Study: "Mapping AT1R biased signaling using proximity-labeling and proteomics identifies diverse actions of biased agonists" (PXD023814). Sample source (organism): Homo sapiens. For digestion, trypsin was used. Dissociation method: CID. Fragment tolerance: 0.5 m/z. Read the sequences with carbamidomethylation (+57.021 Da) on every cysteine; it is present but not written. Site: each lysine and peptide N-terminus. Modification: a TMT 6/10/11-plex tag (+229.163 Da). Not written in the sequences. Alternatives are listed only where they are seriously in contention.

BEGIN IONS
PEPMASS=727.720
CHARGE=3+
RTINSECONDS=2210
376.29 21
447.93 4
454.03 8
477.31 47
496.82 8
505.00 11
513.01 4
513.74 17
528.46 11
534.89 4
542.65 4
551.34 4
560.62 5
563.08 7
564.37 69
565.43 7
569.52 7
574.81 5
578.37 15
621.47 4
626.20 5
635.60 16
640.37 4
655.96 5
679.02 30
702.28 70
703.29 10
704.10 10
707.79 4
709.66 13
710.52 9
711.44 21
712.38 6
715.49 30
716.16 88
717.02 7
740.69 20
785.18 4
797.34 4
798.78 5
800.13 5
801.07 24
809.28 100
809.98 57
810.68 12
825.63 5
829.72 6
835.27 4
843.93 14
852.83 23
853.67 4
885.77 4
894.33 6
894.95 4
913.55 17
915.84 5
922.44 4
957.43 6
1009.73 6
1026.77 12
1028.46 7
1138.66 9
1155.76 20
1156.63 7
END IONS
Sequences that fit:
1. TEEIPNLENSNFSTK - 99%
Monoisotopic mass: 2180.1367 Da; Explained intensity: 55%; Bonds covered: 8 of 14; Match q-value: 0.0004; From protein: Erythroid differentiation-related factor 1 (EDRF1, Q3B7T1); Residues: 383-397; Protein's organism: Homo sapiens
Ions assigned:
- 376.29: y1+
- 477.31: y2+
- 505.00: b7-H2O++ or y7-H2O++
- 513.74: y7++ or b7++
- 564.37: y3+
- 565.43: y3+ M+1
- 578.37: y8++ or b8++
- 635.60: b9++
- 679.02: b10++
- 702.28: b4+
- 703.29: b4+ M+1
- 711.44: y4+
- 712.38: y4+ M+1
- 740.69: y11++
- 809.28: b12++
- 825.63: y5+
- 843.93: b13-H2O++
- 913.55: b6+
- 1026.77: y7+ or b7+
- 1138.66: y8-NH3+ or b8-NH3+
- 1155.76: y8+ or b8+